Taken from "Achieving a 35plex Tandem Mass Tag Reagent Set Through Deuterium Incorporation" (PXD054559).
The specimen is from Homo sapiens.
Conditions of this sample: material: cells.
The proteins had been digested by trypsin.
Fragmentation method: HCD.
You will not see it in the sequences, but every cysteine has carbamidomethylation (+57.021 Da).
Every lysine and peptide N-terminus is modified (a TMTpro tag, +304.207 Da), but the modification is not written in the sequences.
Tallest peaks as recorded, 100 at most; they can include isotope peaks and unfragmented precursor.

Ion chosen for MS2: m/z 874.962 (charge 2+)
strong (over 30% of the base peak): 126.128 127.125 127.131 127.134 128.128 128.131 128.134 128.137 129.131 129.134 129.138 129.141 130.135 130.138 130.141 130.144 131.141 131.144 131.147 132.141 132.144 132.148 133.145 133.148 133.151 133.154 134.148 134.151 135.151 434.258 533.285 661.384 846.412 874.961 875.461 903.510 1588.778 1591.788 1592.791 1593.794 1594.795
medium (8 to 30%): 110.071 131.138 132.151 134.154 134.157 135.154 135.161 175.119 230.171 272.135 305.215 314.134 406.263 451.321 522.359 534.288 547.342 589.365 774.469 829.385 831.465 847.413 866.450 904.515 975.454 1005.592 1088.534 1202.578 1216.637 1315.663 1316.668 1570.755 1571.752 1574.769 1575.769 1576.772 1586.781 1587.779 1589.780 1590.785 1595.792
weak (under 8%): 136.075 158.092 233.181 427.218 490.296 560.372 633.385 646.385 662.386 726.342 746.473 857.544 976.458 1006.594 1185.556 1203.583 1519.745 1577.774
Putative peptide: ELNIEPTDLMNR (prob. 99%)
Mods: only the fixed ones | Theoretical neutral mass: 1747.9099 Da | Matched intensity: 80% | Bond coverage: 7 of 11 | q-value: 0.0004 | Protein: cGMP-specific 3',5'-cyclic phosphodiesterase (PDE5A, O76074) | Location: 796-807 | Measured neutral mass: 1747.909 Da
Peak identities: 126.13 tag reporter, 127.13 tag reporter, 127.13 tag reporter, 127.13 tag reporter, 128.13 tag reporter, 128.13 tag reporter, 128.13 tag reporter, 128.14 tag reporter, 129.13 tag reporter, 129.13 tag reporter, 129.14 tag reporter, 129.14 tag reporter, 130.14 tag reporter, 130.14 tag reporter, 130.14 tag reporter, 130.14 tag reporter, 131.14 tag reporter, 131.14 tag reporter, 131.14 tag reporter, 131.15 tag reporter, 132.14 tag reporter, 132.14 tag reporter, 132.15 tag reporter, 132.15 tag reporter, 133.15 tag reporter, 133.15 tag reporter, 133.15 tag reporter, 133.15 tag reporter, 134.15 tag reporter, 134.15 tag reporter, 134.15 tag reporter, 134.16 tag reporter, 135.15 tag reporter, 135.15 tag reporter, 135.16 tag reporter, 158.09 y1-NH3, 175.12 y1, 272.14 y2-NH3, 305.22 whole tag, 314.13 internal-PTD, 406.26 a1, 427.22 internal-PTDL, 434.26 b1, 533.29 y4, 534.29 y4+i, 547.34 b2, 633.39 a3, 661.38 b3, 662.39 b3+i, 746.47 a4, 774.47 b4, 829.39 y7-NH3, 846.41 y7, 847.41 y7+i, 866.45 precursor-NH3²⁺, 874.96 precursor²⁺, 875.46 precursor²⁺+i, 903.51 b5, 904.52 b5+i, 975.45 y8, 976.46 y8+i, 1088.53 y9, 1185.56 y10-NH3, 1202.58 y10, 1203.58 y10+i, 1216.64 b8, 1315.66 y11, 1316.67 y11+i
Apparently also in the isolation window: GQVGGQVSVEVDSAPGTDLAK, 3+, precursor 874.82. Ions: 451.32 y1, 490.30 b2, 522.36 y2, 589.37 b3, 646.39 b4, 831.47 b6, 1005.59 y7